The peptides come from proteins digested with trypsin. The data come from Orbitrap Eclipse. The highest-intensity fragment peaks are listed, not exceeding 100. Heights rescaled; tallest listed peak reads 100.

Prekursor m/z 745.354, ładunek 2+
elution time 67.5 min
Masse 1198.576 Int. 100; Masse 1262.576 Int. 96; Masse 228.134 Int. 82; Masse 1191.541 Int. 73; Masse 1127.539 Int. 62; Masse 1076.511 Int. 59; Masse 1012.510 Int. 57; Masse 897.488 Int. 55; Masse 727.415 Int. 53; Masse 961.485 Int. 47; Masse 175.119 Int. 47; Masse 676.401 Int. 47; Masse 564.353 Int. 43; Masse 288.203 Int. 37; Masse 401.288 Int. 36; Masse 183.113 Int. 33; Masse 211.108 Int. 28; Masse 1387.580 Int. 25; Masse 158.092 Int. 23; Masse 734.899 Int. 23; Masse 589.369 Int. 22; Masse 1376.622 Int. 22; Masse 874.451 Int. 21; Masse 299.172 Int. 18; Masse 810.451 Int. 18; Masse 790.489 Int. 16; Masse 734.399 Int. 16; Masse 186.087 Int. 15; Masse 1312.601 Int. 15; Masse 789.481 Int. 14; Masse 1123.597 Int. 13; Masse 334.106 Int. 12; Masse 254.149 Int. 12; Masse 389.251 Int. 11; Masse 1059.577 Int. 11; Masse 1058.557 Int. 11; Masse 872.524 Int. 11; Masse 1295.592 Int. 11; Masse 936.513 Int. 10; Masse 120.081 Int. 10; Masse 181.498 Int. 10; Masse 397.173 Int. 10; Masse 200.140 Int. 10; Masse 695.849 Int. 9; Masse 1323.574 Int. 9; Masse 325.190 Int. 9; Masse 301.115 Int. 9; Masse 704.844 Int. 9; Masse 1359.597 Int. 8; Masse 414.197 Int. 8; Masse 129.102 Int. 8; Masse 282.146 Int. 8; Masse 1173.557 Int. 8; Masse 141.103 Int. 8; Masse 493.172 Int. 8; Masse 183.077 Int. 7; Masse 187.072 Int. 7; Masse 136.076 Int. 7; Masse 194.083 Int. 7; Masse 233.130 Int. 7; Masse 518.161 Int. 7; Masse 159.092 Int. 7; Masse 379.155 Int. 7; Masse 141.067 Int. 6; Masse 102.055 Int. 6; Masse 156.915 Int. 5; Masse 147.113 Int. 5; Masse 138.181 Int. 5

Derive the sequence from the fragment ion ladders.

A neutral mass of 1488.693 Da follows from the precursor at m/z 745.354 with charge 2+.

y ladder (C-terminus first), start = water + proton (19.018):
y1 175.119: +156.101 = R
y2 288.203: +113.084 = L/I
y3 401.288: +113.085 = L/I
y4 564.353: +163.065 = Y
y5 727.415: +163.062 = Y
y6 874.451: +147.036 = M(+15.99)
y7 961.485: +87.034 = S
y8 1076.511: +115.026 = D
y9 1191.541: +115.030 = D
y10 1262.576: +71.035 = A
y11 1376.622: +114.046 = N
Whole peptide (MH+) minus the last y ion: 113.08 = L/I

Reading the b ions from the N-terminus, with a proton (1.007) as the start:
b2 228.134: +227.127 = a mass that would fit A + R, or L/I + N, or Q + V
b3 299.172: +71.038 = A
b4 414.197: +115.025 = D

Peptide: LNADDSM(ox)YYILR | calculated mass: 1488.692 Da. The masses do not tell L from I, so that choice is not read from the ladders.

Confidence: 99%
Ion assignments:
136.076	Y immonium
158.092	y1-NH3
175.119	y1
186.087	int(NA)
187.072	int(AD)
200.140	a2
211.108	b2-NH3
228.134	b2
282.146	b3-NH3
288.203	y2
299.172	b3
301.115	int(NAD)
397.173	b4-NH3
401.288	y3
414.197	b4
564.353	y4
727.415	y5
810.451	y6-CH4SO
874.451	y6
897.488	y7-CH4SO
961.485	y7
1012.510	y8-CH4SO
1076.511	y8
1127.539	y9-CH4SO
1191.541	y9
1198.576	y10-CH4SO
1262.576	y10
1359.597	y11-NH3
1376.622	y11